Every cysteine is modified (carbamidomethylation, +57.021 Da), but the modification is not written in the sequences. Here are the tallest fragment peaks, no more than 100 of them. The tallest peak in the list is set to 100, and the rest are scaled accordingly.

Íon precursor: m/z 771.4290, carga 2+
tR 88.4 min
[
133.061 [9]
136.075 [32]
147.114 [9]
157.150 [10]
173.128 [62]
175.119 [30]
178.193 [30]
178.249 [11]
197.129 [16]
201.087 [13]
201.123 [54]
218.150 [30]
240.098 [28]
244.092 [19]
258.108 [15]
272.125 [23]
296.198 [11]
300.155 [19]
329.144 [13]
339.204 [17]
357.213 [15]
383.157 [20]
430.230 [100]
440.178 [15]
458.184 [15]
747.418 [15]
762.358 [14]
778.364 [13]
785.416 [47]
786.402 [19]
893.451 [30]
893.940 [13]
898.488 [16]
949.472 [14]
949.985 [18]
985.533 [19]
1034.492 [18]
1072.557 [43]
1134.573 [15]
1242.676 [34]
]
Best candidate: SIVGLSSLGAQVPDAK, near certain
Modifications: none
Precursor mass error: -1.7 ppm
Matched intensity: 49%
Backbone bonds with an ion: 10 of 15
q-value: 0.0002
Protein: Dolichyl-diphosphooligosaccharide--protein glycosyltransferase subunit 2 (RPN2, P04844)
Protein's organism: Homo sapiens
Specificity: one end was not made by the enzyme
Peak labels: [(430.23, "y4"), (173.13, "a2"), (201.12, "b2"), (785.42, "y8"), (1072.56, "y11"), (1242.68, "y13"), (218.15, "y2"), (985.53, "y10"), (339.20, "b4-18"), (898.49, "y9"), (197.13, "int(VP)"), (357.21, "b4"), (147.11, "y1")]

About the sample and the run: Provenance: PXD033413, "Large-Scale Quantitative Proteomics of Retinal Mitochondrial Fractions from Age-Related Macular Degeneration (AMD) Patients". Organism: Homo sapiens. Recorded for this sample: material: retinal pigment epithelium, organelle-enriched fraction; clinical group: early AMD (Minnesota Grading System stage 2). The proteins underwent trypsin digestion. Data acquired on Orbitrap Fusion Lumos.